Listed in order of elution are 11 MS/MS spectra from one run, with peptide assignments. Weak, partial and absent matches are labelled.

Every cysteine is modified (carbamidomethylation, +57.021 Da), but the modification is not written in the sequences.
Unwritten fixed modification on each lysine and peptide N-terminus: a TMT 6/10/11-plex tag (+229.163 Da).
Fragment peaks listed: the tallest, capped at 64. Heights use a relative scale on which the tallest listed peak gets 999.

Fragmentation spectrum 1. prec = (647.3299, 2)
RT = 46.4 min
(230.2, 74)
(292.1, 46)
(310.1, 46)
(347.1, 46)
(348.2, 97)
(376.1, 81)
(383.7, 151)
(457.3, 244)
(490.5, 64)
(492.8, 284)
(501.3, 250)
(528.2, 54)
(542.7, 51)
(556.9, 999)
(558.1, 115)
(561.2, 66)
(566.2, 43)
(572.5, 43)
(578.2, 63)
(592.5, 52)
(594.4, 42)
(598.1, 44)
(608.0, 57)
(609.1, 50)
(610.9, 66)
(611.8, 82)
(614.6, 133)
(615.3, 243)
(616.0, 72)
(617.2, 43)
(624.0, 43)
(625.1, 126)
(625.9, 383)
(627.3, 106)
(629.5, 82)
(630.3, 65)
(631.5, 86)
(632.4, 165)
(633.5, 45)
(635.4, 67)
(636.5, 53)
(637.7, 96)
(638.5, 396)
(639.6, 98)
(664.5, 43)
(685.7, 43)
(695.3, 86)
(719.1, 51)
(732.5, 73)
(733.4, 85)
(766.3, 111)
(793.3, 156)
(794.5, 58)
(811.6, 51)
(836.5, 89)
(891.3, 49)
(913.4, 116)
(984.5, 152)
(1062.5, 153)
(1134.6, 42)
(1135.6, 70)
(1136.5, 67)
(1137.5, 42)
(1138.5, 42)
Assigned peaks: 501.3 = y4 | 558.1 = y5 +G | 615.3 = y6 +G | 578.2 = b3 +M(ox)NS | 793.3 = b6 +TGG | 561.2 = b3-NH3 | 638.5 = parent-H2O^2 | 794.5 = b6 iso1
Assignment: M(ox)NSTGGQTPR (fairly confident)
Source protein: Protein IWS1 homolog (IWS1, Q96ST2); Measured neutral mass: 1292.645 Da; Stretches of unproven order: M1-S3, Q7-R10

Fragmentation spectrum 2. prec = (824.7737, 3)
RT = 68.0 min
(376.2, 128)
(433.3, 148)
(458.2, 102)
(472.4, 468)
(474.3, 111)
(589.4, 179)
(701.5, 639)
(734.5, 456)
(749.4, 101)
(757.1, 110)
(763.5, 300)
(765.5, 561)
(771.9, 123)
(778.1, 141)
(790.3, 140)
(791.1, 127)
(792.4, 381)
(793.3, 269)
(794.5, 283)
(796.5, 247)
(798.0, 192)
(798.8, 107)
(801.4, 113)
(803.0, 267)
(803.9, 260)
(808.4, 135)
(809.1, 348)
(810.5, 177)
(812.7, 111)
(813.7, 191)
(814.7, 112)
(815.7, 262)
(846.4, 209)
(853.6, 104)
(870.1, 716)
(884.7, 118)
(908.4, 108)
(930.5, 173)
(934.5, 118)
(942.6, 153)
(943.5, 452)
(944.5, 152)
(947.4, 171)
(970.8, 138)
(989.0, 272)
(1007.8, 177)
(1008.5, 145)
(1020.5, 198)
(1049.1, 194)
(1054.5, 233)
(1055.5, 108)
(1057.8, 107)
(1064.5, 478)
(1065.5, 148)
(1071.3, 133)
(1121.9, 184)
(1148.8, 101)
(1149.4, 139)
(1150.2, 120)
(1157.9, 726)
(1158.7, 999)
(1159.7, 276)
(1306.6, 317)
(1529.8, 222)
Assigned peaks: 376.2 = y1 +K | 433.3 = y2 +G | 589.4 = y4 +GV | 749.4 = y5 +C | 846.4 = y6 +P | 943.5 = y7 +P | 472.4 = y7^2 | 763.5 = y12^2 | 870.1 = y14^2 +GR | 934.5 = y15^2 +E | 1008.5 = y16^2 +F | 1064.5 = y17^2 +L | 458.2 = b2 +DL | 734.5 = b4 +FE | 947.4 = b6 +GR | 474.3 = b6^2 | 701.5 = b10^2 | 1529.8 = b11 +Q | 765.5 = b11^2 | 942.6 = b14^2 +PPC | 1020.5 = b16^2 +GV | 1049.1 = b17^2 +G | 1054.5 = y8-NH3 | 930.5 = b6-NH3 | 853.6 = b13-H2O^2 | 944.5 = y7 iso1 | 1055.5 = y8-NH3 iso1
Assignment: DLFEGRPPMEQPPCGVGK (confident)
Source protein: Transcription elongation factor A protein-like 1 (TCEAL1, Q15170); Measured neutral mass: 2471.299 Da; Stretches of unproven order: G5-R6, P7-E10, G15-V16

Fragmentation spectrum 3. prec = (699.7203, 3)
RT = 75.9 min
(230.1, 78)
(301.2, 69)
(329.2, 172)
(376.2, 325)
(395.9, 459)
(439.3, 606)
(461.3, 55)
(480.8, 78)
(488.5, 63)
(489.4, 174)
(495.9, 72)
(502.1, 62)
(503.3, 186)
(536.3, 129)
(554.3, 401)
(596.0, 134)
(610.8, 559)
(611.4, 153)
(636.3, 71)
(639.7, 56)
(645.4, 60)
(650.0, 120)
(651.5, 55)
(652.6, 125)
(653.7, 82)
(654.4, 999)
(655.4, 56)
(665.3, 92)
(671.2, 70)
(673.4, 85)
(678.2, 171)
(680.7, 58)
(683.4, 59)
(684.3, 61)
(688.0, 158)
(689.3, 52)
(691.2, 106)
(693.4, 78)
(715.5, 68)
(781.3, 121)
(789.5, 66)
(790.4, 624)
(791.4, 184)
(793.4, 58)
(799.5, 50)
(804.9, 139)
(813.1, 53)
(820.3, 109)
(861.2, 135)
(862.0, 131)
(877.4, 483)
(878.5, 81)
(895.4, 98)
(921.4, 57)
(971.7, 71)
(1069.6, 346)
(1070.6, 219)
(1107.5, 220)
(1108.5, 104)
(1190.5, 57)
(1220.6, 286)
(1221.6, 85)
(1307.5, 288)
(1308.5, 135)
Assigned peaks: 376.2 = y1 +K | 536.3 = y2 +C | 665.3 = y3 +E | 793.4 = b5 | 652.6 = b10^2 | 781.3 = b12^2 +EE | 480.8 = b7-H2O^2 | 596.0 = y8^2 or b9^2 | 804.9 = y12-NH3^2 or y12-H2O^2 | 861.2 = y13-H2O^2 or b13^2
Assignment: ELASYNAIVLEECK (leaning)
Measured neutral mass: 2096.139 Da

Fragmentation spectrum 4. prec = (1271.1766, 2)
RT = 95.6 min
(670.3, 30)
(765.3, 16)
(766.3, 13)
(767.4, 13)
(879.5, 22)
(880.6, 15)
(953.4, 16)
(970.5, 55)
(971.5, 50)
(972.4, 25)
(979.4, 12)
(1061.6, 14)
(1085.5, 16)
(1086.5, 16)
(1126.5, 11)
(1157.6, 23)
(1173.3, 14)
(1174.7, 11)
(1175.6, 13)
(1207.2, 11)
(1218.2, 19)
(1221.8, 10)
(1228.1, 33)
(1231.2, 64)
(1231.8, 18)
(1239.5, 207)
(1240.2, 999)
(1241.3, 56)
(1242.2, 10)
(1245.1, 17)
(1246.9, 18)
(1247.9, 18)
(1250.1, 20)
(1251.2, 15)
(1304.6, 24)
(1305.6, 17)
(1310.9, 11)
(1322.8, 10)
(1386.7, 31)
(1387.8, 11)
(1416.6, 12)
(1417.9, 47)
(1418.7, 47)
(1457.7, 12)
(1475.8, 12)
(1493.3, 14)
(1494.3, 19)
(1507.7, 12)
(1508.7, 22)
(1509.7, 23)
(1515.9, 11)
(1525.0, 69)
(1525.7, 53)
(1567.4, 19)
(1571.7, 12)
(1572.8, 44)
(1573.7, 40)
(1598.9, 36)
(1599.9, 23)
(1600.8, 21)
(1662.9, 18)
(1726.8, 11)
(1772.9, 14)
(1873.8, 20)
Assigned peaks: 670.3 = y6 | 970.5 = y9 +QAT | 879.5 = b7 | 880.6 = b7 iso1
Assignment: GAGSYTIM(ox)VLFADQATPTSPIR (fairly confident)
Source protein: Filamin-A (FLNA, P21333); Measured neutral mass: 2540.339 Da; Stretches of unproven order: G1-I7, M8-D13, Q14-T16, P17-R22

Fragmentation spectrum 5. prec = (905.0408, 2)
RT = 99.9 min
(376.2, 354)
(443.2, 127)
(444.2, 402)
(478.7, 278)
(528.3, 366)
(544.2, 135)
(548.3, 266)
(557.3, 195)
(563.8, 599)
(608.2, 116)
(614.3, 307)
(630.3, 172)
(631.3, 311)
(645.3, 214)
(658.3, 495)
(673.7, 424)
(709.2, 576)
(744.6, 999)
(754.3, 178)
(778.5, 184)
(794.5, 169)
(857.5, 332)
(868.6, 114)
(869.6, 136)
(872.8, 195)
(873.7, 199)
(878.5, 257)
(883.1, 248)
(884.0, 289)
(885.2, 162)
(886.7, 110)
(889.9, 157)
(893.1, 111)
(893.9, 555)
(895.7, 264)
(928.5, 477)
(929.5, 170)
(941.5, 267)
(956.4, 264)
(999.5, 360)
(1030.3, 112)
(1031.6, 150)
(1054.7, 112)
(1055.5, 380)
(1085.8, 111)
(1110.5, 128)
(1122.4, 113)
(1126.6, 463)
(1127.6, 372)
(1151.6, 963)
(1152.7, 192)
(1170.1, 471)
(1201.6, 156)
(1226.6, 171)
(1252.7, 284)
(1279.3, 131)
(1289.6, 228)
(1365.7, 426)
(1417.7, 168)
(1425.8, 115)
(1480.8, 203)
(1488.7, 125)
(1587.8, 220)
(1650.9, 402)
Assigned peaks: 376.2 = y1 +K | 608.2 = y3 +TM | 778.5 = y5 +GL | 941.5 = y6 +Y | 1054.7 = y7 +I | 528.3 = y7^2 | 1151.6 = y8 +P | 1252.7 = y9 +T | 1365.7 = y10 +L | 1480.8 = y11 +D | 444.2 = b2 +VD | 557.3 = b3 +L | 658.3 = b4 +T | 1031.6 = b7 +PIY | 1201.6 = b9 +GL | 630.3 = a4 | 1152.7 = y8 iso1
Assignment: VDLTPIYGLTMK (confident)
Source protein: Cytochrome P450 1A2 (CYP1A2, P05177); Measured neutral mass: 1808.067 Da; Stretches of unproven order: G8-L9, T10-M11

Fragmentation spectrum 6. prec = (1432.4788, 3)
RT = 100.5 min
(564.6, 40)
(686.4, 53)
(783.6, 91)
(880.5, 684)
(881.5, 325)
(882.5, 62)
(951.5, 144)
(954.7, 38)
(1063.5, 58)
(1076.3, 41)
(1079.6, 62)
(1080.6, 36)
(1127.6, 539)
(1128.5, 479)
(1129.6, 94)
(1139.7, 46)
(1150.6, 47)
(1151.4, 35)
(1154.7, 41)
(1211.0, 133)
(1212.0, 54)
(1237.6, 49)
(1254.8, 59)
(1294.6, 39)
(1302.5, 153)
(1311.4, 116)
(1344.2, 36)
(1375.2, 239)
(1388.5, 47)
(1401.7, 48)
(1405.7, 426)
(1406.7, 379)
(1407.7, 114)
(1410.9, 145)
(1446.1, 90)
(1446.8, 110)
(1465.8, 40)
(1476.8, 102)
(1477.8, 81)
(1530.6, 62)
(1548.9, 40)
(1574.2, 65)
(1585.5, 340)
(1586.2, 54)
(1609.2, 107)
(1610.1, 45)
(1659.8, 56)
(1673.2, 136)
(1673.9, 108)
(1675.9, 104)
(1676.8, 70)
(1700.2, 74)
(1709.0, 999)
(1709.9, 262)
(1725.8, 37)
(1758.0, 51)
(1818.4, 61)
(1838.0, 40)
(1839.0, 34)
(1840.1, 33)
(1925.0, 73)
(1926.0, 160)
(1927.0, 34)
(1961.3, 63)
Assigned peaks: 686.4 = y5 | 783.6 = y6 +P | 880.5 = y7 +P | 951.5 = y8 +A | 1079.6 = y9 +Q | 1150.6 = y10 +A | 1237.6 = y11 +S | 1405.7 = y13 +PA | 1476.8 = y14 +A | 1675.9 = y16 +QA | 1127.6 = b8 | 1465.8 = b12 | 1838.0 = b16 | 1076.3 = b19^2 +SPE | 1211.0 = b22^2 +GVL | 1375.2 = b25^2 +SIQ | 1446.1 = b27^2 +AA | 1609.2 = b31^2 | 1673.2 = b32^2 +Q | 1548.9 = b13-H2O | 881.5 = y7 iso1 | 1080.6 = y9 iso1 | 1128.5 = b8 iso1 | 1406.7 = y13 iso1 | 1477.8 = y14 iso1 | 1676.8 = y16 iso1 | 1839.0 = b16 iso1
Assignment: YRLPPGVDPAAVTSALSPEGVLSIQAAPASAQAPPPAAAK (fairly confident)
Source protein: Heat shock protein beta-6 (HSPB6, O14558); Measured neutral mass: 4294.415 Da; Stretches of unproven order: Y1-D8, P9-V12, T13-L16, S17-E19, G20-L22, S23-I24, P28-A29, P36-K40

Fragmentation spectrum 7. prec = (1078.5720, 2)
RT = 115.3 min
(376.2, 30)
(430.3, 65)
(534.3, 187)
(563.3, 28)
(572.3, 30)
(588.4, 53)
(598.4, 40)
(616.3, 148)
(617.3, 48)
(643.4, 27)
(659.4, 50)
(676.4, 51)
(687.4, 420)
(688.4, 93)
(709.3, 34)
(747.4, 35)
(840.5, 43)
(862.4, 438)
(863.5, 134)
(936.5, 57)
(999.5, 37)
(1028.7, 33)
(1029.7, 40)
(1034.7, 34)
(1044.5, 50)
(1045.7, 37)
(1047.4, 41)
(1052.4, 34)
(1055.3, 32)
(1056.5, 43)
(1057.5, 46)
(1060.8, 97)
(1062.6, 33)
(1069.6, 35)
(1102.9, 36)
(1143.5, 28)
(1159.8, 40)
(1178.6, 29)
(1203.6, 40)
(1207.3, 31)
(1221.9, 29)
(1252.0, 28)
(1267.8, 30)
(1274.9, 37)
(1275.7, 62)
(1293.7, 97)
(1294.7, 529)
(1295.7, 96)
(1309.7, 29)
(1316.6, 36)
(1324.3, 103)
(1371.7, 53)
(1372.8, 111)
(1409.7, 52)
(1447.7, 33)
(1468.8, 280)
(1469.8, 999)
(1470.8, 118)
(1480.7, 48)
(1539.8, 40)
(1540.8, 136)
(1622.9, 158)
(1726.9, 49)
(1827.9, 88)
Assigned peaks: 376.2 = y1 +K | 709.3 = y3 +WF | 840.5 = y4 +M | 1294.7 = y8 | 1409.7 = y9 +D | 1480.7 = y10 +A | 563.3 = b3 +EFG | 676.4 = b4 +I | 747.4 = b5 +A | 862.4 = b6 +D | 1203.6 = b9 +PDE | 1316.6 = b10 +I | 1447.7 = b11 +M | 936.5 = y5-NH3 | 1056.5 = b8-H2O | 1069.6 = parent-H2O^2 | 863.5 = b6 iso1 | 1295.7 = y8 iso1
Assignment: EFGIADPDEIMWFK (confident)
Source protein: Peroxisomal acyl-coenzyme A oxidase 1 (ACOX1, Q15067); Measured neutral mass: 2155.129 Da; Stretches of unproven order: E1-G3, P7-E9, W12-F13

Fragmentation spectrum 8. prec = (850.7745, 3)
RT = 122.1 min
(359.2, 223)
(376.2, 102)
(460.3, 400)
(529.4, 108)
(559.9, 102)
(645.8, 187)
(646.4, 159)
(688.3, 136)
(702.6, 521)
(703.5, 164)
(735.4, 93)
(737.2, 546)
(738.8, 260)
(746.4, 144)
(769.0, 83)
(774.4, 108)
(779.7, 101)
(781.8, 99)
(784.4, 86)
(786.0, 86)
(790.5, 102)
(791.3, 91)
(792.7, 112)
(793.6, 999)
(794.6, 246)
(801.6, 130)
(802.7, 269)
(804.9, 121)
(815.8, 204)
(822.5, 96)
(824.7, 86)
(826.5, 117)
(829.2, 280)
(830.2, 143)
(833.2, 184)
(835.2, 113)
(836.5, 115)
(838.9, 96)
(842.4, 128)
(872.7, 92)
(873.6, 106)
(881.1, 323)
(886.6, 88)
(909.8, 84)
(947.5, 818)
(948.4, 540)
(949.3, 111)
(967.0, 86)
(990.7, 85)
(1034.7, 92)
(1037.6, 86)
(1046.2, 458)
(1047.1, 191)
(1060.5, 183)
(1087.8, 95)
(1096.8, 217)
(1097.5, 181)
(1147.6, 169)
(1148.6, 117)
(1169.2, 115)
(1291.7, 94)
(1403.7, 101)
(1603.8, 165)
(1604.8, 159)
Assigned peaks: 359.2 = y3 +PSR | 460.3 = y4 +T | 646.4 = y5 +W | 947.5 = y8 +PFG | 1060.5 = y9 +L | 1147.6 = y10 +S | 781.8 = y14^2 | 529.4 = b2 +WL | 826.5 = b5 +PAE | 1403.7 = b10 | 702.6 = b10^2 | 746.4 = b11^2 +S | 1603.8 = b12 +L | 802.7 = b12^2 | 1046.2 = b16^2 | 1096.8 = b17^2 +T | 737.2 = b11-H2O^2 | 793.6 = b12-H2O^2 | 948.4 = y8 iso1 | 1148.6 = y10 iso1 | 1604.8 = b12 iso1
Assignment: WLPAEYEDGLSLPFGWTPSR (confident)
Source protein: Eosinophil peroxidase (EPX, P11678); Measured neutral mass: 2549.302 Da; Stretches of unproven order: W1-L2, P3-E5, E7-L10, P13-G15, P18-R20

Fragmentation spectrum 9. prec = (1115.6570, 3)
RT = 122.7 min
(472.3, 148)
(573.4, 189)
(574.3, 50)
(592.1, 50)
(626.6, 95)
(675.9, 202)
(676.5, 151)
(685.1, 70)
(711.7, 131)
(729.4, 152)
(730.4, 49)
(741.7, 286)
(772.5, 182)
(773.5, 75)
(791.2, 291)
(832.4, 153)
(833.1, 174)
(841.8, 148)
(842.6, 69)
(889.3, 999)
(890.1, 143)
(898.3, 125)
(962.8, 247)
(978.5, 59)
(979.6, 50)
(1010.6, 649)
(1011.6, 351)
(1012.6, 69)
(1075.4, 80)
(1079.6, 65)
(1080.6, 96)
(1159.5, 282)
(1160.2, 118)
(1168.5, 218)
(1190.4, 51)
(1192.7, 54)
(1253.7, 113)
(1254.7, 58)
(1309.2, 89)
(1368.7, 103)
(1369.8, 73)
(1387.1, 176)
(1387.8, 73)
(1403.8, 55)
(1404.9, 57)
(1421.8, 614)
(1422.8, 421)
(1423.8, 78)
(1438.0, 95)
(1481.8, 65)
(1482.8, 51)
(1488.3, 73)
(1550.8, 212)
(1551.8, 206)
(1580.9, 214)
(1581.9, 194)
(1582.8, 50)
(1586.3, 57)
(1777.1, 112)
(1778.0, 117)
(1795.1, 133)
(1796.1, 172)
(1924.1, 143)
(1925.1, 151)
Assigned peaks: 472.3 = y4 | 573.4 = y5 +T | 729.4 = y7 +GV | 1010.6 = y10 +PAL | 1253.7 = y13 +GSV | 1421.8 = y15 +PA | 711.7 = y15^2 | 1550.8 = y16 +E | 832.4 = y17^2 +I | 772.5 = b6 | 1368.7 = b12 | 1481.8 = b13 +L | 741.7 = b13^2 | 1580.9 = b14 +V | 791.2 = b14^2 | 1795.1 = b16 +TI | 898.3 = b16^2 | 1924.1 = b17 +E | 962.8 = b17^2 | 1075.4 = b20^2 +PAG | 1168.5 = b22^2 +SV | 1309.2 = b25^2 +PAL | 1387.1 = b27^2 +GV | 1403.8 = y15-H2O | 1404.9 = y15-NH3 | 1777.1 = b16-H2O | 889.3 = b16-H2O^2 | 574.3 = y5 iso1 | 730.4 = y7 iso1 | 773.5 = b6 iso1 | 1011.6 = y10 iso1 | 1254.7 = y13 iso1 | 1369.8 = b12 iso1 | 1422.8 = y15 iso1 | 1482.8 = b13 iso1 | 1551.8 = y16 iso1 | 1581.9 = b14 iso1 | 1778.0 = b16-H2O iso1 | 1796.1 = b16 iso1 | 1925.1 = b17 iso1
Assignment: VLGSSVPLEASVLVTIEPAGSVPALGVTPTVR (fairly confident)
Source protein: Basement membrane-specific heparan sulfate proteoglycan core protein (HSPG2, P98160); Measured neutral mass: 3343.949 Da; Stretches of unproven order: V1-V6, P7-V12, P18-A19, S21-V22, P23-L25, G26-V27, P29-R32

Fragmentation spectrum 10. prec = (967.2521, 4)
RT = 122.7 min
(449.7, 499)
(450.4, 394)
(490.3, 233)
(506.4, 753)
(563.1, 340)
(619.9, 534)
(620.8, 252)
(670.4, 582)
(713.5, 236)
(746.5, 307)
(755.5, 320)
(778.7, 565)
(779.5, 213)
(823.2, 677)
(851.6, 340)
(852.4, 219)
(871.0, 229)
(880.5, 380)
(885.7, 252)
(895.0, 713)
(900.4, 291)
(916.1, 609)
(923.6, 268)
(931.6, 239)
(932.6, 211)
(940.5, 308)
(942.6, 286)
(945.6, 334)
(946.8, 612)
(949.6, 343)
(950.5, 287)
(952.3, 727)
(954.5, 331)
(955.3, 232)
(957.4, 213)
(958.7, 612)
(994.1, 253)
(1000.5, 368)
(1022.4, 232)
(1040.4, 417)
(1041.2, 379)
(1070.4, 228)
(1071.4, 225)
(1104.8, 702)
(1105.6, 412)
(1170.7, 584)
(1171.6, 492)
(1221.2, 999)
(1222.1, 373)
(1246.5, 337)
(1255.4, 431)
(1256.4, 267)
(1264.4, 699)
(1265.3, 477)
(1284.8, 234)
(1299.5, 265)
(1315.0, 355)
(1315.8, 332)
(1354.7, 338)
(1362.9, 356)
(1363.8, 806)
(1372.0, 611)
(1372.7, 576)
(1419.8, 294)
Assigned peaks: 1022.4 = y10 | 940.5 = y17^2 | 1040.4 = y19^2 +QA | 1104.8 = y20^2 +E | 1264.4 = y23^2 +STM | 1315.0 = y24^2 +T | 1372.0 = y25^2 +N | 506.4 = b7^2 | 619.9 = b9^2 +LN | 958.7 = b15^2 | 994.1 = b16^2 +A | 1354.7 = b22^2 | 713.5 = y7-H2O | 931.6 = y17-H2O^2
Assignment: EHAMEALLNTSTMEQATEYLLTHPPPIMGGVVR (fairly confident)
Source protein: E3 ubiquitin-protein ligase HUWE1 (HUWE1, Q7Z6Z7); Measured neutral mass: 3864.979 Da; Stretches of unproven order: E1-L7, S11-M13, T17-T22, P24-R33

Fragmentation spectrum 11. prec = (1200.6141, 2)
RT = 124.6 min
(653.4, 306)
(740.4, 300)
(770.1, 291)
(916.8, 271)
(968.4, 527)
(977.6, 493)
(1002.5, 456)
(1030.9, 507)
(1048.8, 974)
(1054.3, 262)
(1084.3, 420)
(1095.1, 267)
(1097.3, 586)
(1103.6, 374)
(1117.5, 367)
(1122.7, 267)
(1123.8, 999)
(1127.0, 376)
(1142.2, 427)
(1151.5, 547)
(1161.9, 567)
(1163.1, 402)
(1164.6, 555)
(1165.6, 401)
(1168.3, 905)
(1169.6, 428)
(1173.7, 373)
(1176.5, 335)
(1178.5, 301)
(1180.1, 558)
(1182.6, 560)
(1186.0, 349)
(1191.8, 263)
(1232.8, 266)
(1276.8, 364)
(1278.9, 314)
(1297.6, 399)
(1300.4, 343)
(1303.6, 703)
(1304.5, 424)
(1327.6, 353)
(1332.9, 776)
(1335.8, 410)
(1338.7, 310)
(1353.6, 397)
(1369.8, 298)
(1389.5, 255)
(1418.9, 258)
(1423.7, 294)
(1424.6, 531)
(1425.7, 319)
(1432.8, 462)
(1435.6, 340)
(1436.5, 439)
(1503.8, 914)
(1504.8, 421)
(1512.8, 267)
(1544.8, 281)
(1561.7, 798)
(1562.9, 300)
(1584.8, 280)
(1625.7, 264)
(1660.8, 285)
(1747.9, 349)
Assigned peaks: 1103.6 = y10 | 1232.8 = y11 +E | 1303.6 = y12 +A | 1432.8 = y13 +E | 1561.7 = y14 +E | 1660.8 = y15 +V | 1747.9 = y16 +S | 653.4 = b3 +EMY | 740.4 = b4 +S | 968.4 = b6 +VE | 1097.3 = b7 +E | 1297.6 = b9 +AE | 1544.8 = y14-NH3 | 1191.8 = parent-H2O^2 | 1304.5 = y12 iso1 | 1562.9 = y14 iso1
Assignment: EMYSVEEAEQLMTLISAAR (fairly confident)
Source protein: Protein O-GlcNAcase (OGA, O60502); Measured neutral mass: 2399.214 Da; Stretches of unproven order: E1-Y3, Q10-R19

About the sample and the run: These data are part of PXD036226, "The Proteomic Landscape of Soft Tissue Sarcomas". In terms of species, the sample is from Homo sapiens. Proteomic profiling of formalin-fixed paraffin-embedded tumour specimens from 321 soft tissue sarcoma patients across 11 histological subtypes, to find molecular subgroups and prognostic signatures. Samples were multiplexed with TMT 11-plex alongside a pooled reference channel and fractionated, so each run holds a mix of patients. Experimental condition: material: formalin-fixed paraffin-embedded tumour tissue; clinical group: soft tissue sarcoma; mixed: 10 sarcoma patient samples plus pooled reference; fraction: high-pH fraction 05. Digested with trypsin. Precursors were fragmented using CID; instrument: Orbitrap Fusion Lumos. Expect fragment mass errors of up to 0.5 m/z.